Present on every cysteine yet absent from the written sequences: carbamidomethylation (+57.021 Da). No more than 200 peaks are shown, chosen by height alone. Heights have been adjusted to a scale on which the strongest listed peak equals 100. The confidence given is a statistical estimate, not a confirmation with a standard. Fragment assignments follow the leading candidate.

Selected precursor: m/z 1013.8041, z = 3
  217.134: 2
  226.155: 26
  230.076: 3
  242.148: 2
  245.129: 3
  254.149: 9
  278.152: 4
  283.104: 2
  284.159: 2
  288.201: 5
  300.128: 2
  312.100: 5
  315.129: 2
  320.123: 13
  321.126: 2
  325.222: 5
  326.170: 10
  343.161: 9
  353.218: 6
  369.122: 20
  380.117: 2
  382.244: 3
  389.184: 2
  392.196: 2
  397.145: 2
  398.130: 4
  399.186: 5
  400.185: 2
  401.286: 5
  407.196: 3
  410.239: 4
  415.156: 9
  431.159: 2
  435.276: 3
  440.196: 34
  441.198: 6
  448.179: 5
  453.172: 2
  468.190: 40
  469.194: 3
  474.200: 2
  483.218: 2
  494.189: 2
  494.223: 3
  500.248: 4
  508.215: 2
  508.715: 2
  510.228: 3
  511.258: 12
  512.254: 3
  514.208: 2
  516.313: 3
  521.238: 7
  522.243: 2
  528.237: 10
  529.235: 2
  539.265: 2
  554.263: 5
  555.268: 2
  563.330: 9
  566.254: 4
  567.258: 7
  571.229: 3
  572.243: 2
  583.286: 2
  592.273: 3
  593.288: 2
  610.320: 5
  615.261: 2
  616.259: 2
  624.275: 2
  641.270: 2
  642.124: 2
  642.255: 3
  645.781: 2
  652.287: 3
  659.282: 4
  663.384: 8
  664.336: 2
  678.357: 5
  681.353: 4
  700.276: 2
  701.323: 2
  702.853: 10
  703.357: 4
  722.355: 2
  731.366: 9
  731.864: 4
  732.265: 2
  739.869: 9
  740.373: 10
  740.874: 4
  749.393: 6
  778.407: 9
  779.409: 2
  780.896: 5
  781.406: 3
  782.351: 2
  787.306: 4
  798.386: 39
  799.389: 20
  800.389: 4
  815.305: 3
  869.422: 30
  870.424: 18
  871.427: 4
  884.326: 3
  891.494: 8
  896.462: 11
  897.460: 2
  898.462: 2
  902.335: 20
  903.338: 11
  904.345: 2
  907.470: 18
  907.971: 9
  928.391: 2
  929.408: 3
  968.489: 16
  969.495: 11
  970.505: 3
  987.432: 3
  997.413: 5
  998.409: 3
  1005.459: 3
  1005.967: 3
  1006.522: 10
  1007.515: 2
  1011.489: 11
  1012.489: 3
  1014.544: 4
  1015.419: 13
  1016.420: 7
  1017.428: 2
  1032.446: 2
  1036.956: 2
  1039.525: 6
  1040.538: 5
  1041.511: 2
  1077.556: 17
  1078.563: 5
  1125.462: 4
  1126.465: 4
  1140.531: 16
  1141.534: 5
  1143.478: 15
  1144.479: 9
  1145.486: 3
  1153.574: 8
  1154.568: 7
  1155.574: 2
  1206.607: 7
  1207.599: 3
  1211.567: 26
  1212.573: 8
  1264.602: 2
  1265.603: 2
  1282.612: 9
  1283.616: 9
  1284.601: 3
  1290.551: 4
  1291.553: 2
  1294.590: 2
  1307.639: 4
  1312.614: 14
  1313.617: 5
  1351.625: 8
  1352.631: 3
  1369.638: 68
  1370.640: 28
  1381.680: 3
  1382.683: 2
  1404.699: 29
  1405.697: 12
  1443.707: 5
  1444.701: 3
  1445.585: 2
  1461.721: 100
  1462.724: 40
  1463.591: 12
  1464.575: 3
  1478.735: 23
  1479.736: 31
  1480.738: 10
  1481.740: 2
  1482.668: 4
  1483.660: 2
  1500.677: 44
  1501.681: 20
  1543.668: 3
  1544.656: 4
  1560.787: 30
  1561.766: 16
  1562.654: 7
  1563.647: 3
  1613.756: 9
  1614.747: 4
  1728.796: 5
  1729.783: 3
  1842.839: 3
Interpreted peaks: 217.134 = int PF-CO; 242.148 = int IQ; 245.129 = int PF; 278.152 = y2; 284.159 = b3; 315.129 = int ENA; 320.123 = int FGD; 321.126 = int FGD isotope; 326.170 = int PVE; 343.161 = int VEN; 389.184 = y3-H2O; 392.196 = int PFF; 399.186 = b4; 407.196 = y3; 441.198 = int PVDE; 448.179 = int QFGD; 511.258 = y9-H2O++; 521.238 = int PFFE; 522.243 = int PFFE isotope; 554.263 = y4; 555.268 = y4 isotope; 610.320 = int PVENAV; 615.261 = b6; 739.869 = y13++; 740.373 = y13++ isotope; 740.874 = y13++ 2nd isotope; 780.896 = y14-NH3++; 787.306 = b8; 798.386 = y6; 799.389 = y6 isotope; 800.389 = y6 2nd isotope; 869.422 = y7; 870.424 = y7 isotope; 871.427 = y7 2nd isotope; 884.326 = b9-H2O; 902.335 = b9; 903.338 = b9 isotope; 904.345 = b9 2nd isotope; 968.489 = y8; 969.495 = y8 isotope; 970.505 = y8 2nd isotope; 997.413 = b10-H2O; 998.409 = b10-H2O isotope; 1015.419 = b10; 1016.420 = b10 isotope; 1017.428 = b10 2nd isotope; 1039.525 = y9; 1125.462 = b11-H2O; 1126.465 = b11-H2O isotope; 1143.478 = b11; 1144.479 = b11 isotope; 1145.486 = b11 2nd isotope; 1153.574 = y10; 1154.568 = y10 isotope; 1155.574 = y10 2nd isotope; 1264.602 = y11-H2O; 1265.603 = y11-H2O isotope; 1282.612 = y11; 1283.616 = y11 isotope; 1290.551 = b12; 1291.553 = b12 isotope; 1381.680 = y12; 1382.683 = y12 isotope; 1478.735 = y13; 1479.736 = y13 isotope; 1480.738 = y13 2nd isotope; 1481.740 = y13 3rd isotope; 1560.787 = y14-NH3
First choice: SPVDESGDDIQFGDVPVENAVAPFFEMK - firm
Chemical formula: C135H199N31O47S
Precursor mass error: +1.6 ppm
Explained intensity: 34%
Bond coverage: 19 of 27
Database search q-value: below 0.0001
Measured neutral mass: 3038.390 Da
Order not fixed by the main ion series: S1-V3, E5-S6, G7-D8, G13-V15, P23-F24, M27-K28

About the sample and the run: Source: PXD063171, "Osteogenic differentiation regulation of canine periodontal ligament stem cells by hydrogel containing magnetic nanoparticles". Species of origin: Canis lupus lupus. The study tests whether an injectable silk fibroin hydrogel containing magnetic nanohydroxyapatite and/or osteogenic growth peptide promotes osteogenic differentiation of canine periodontal ligament stem cells. Proteomics of cells cultured with the different hydrogel formulations was used to identify the signalling pathways involved. Proteolysis: trypsin. Instrument of acquisition: Q Exactive.